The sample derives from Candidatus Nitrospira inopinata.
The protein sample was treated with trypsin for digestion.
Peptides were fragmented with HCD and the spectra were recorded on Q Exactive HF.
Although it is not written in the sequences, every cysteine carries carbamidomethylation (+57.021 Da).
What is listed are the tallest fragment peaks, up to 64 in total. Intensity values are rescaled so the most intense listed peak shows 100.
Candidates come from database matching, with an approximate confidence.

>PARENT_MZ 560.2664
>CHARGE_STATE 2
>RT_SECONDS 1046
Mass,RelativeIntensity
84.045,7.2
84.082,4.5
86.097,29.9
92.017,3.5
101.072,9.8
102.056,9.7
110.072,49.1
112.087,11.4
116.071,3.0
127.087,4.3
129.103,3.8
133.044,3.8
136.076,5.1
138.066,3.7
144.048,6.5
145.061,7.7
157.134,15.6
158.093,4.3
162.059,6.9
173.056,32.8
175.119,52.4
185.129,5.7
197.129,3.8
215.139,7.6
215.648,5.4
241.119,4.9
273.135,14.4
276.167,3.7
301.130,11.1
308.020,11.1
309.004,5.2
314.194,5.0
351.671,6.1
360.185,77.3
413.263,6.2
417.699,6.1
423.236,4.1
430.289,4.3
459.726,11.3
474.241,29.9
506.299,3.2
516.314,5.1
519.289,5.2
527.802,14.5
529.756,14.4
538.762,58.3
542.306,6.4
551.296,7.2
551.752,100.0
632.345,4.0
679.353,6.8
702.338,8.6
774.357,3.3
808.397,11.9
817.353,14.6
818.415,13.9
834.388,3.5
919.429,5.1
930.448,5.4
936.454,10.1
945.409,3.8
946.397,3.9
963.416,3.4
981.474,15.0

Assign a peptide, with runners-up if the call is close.
(carb)-EIDCEVRR
Confidence: 90%

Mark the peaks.
- precursor-NH3++, 551.752
- y5++, 360.185
- y1, 175.119
- b1, 173.056
- L/I immonium, 86.097
- y7++, 474.241
- R-NH3 immonium, 112.087
- E immonium, 102.056
- y5-NH3, 702.338
- a1, 145.061
- E-H2O immonium, 84.045
- y4-NH3, 542.306
- y3-NH3, 413.263
- y5-NH3++, 351.671
- y6++, 417.699
- y7-NH3, 930.448
- y2-NH3, 314.194
- y3, 430.289
- y1-NH3, 158.093
- b7, 945.409
- C(cam) immonium, 133.044
- y6, 834.388

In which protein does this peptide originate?
ATP-dependent zinc metalloprotease FtsH (ftsH, A0A0S4KPD8), residues 557 to 564.

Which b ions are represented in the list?
b1 and b7.

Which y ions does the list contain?
y1, y3, y5, y6 and y7.